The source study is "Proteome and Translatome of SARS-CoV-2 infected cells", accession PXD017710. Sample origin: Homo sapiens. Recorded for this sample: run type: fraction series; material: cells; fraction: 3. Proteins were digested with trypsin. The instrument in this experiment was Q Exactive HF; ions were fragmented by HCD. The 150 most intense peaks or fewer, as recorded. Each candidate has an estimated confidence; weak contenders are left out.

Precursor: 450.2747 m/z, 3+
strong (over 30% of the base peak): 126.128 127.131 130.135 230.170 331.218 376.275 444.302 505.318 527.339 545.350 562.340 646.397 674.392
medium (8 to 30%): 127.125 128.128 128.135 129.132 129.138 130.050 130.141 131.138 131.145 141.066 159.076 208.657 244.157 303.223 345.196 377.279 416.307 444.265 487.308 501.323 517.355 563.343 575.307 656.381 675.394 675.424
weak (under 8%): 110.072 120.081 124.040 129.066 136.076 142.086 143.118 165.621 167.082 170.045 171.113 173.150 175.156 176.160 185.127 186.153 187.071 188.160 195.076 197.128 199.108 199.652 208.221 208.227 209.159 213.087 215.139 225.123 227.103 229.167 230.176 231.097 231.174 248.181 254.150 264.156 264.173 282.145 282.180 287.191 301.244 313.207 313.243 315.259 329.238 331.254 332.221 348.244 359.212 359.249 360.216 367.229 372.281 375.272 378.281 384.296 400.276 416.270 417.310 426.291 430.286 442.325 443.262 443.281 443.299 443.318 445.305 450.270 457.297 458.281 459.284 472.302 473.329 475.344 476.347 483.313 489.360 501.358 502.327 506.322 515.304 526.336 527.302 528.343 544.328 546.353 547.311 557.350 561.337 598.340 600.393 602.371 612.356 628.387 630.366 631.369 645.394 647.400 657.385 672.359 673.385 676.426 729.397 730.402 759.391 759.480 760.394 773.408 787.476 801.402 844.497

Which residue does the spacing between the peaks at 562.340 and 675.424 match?
That is a gap of 113.084, so it matches leucine or isoleucine (L/I) (residue mass 113.084).

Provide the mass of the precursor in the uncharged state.
1347.802 Da, found by subtracting 1.00728 from the m/z and multiplying the difference by 3.

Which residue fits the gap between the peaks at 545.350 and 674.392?
The step is 129.042; glutamate (E) has residue mass 129.043 and matches it.

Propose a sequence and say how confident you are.
(+229.16)-TITELGEK(+229.16) - secure, 99%

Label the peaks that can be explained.
y1 376.275, y2 505.318, y3 562.340, y4 675.424, b1 331.218, b2 444.302, b3 545.350, b4 674.392, b5 787.476, b6 844.497, y1-NH3 359.249, y2-H2O 487.308, y2-H2O(2+) 244.157, y3-H2O 544.328, b2-H2O 426.291, b3-H2O 527.339, b4-H2O 656.381, a1 303.223, a2 416.307, a3 517.355, a4 646.397, a5 759.480, int. LG-CO 143.118, int. GE-CO 159.076, int. LG 171.113, int. GE 187.071, int. IT-H2O 197.128, int. TE-H2O 213.087, int. IT 215.139, int. TE 231.097, cleaved tag 230.170, reporter 126.128, reporter 127.125, reporter 127.131, reporter 128.128, reporter 128.135, reporter 129.132, reporter 129.138, reporter 130.135, reporter 130.141, reporter 131.138, reporter 131.145, cleaved tag 13C 231.174, b1 13C 332.221, y1 13C 377.279, y1 13C2 378.281, a2 13C 417.310, b2 13C 445.305, y2 13C 506.322, b3-H2O 13C 528.343, b3 13C 546.353, y3 13C 563.343, a4 13C 647.400, b4-H2O 13C 657.385, b4 13C 675.394, y4 13C 676.426

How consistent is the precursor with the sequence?
The expected m/z is 450.2745, making the error +0.6 ppm.